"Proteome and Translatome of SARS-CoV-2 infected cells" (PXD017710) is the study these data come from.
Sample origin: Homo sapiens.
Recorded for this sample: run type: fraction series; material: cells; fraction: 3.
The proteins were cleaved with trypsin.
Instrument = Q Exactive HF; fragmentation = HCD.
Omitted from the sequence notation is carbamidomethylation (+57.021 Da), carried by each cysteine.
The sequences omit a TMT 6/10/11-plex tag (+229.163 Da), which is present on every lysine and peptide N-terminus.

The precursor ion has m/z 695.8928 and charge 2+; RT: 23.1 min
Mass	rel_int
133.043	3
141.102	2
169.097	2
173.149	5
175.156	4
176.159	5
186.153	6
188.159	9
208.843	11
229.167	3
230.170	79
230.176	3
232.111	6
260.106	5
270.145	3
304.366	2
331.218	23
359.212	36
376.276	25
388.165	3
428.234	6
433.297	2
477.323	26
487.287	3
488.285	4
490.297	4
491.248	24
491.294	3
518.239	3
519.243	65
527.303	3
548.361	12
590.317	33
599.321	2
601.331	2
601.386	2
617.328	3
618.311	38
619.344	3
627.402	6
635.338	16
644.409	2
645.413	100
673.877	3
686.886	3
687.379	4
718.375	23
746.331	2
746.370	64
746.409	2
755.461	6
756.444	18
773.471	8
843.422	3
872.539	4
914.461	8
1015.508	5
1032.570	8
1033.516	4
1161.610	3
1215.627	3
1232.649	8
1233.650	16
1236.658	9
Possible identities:
#1 ECVQPATK [very strong, 99%]
Modified residues: only the fixed ones | Elemental formula: C54[13C]8H105N13[15N]2O18S | Precursor error: +1.3 ppm | Intensity explained: 81% | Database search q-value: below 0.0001 | Protein: Sarcoplasmic/endoplasmic reticulum calcium ATPase 2 (ATP2A2, P16615) | Order not fixed by the main ion series: none
Peaks accounted for:
m/z 376.28: y1 +K
m/z 477.32: y2 +T
m/z 548.36: y3 +A
m/z 645.41: y4 +P
m/z 773.47: y5 +Q
m/z 872.54: y6 +V
m/z 1032.57: y7 +C
m/z 359.21: b1 +E
m/z 519.24: b2 +C
m/z 618.31: b3 +V
m/z 746.37: b4 +Q
m/z 843.42: b5 +P
m/z 914.46: b6 +A
m/z 1015.51: b7 +T
m/z 627.40: y4-H2O
m/z 755.46: y5-H2O
m/z 756.44: y5-NH3
m/z 331.22: a1
m/z 491.25: a2
m/z 590.32: a3
m/z 718.38: a4
m/z 686.89: precursor-H2O^2
m/z 687.38: precursor-NH3^2
m/z 141.10: int. PA-CO
m/z 169.10: int. PA
m/z 232.11: int. CV-CO
m/z 260.11: int. CV
m/z 270.15: int. PAT
m/z 388.17: int. CVQ
m/z 133.04: imm(C(cam))
m/z 230.17: tag ion